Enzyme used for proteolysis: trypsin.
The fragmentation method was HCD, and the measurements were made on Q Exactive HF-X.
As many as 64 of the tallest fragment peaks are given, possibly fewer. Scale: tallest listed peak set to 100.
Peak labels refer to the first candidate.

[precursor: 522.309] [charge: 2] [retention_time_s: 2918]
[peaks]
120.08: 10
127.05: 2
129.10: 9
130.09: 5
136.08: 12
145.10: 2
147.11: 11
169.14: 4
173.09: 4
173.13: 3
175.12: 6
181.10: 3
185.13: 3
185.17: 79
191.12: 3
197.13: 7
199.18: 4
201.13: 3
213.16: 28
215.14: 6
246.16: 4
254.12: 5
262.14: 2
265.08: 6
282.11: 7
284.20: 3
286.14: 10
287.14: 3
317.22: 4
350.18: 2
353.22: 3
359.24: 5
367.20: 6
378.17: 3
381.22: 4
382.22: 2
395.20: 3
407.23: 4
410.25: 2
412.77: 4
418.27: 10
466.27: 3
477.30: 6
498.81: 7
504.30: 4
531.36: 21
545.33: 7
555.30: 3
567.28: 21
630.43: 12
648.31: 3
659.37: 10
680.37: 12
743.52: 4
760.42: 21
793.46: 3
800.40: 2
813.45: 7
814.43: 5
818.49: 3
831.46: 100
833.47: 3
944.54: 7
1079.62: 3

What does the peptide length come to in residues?
9 residues in total.

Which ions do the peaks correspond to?
145.10 is internal AT-CO | 173.09 is internal AT | 175.12 is y1 | 185.13 is internal IA | 185.17 is a2 | 213.16 is b2 | 246.16 is y2 | 284.20 is b3 | 287.14 is internal ATN | 359.24 is y3 | 407.23 is y7-H2O++ | 545.33 is y4 | 659.37 is y5 | 760.42 is y6 | 813.45 is y7-H2O | 814.43 is y7-NH3 | 831.46 is y7 | 944.54 is y8

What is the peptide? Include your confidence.
* VIATNWLAR (prob. 99%)

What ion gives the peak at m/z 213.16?
The annotation at m/z 213.16 is b2, which stands for the first 2 residues (VI), charge 1+.

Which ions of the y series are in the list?
y1, y2, y3, y4, y5, y6, y7 and y8.

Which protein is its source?
Multifunctional fusion protein (murI, A0ABP2B836, Leuconostoc gasicomitatum), residues 252 to 260.

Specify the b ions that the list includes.
b2 and b3.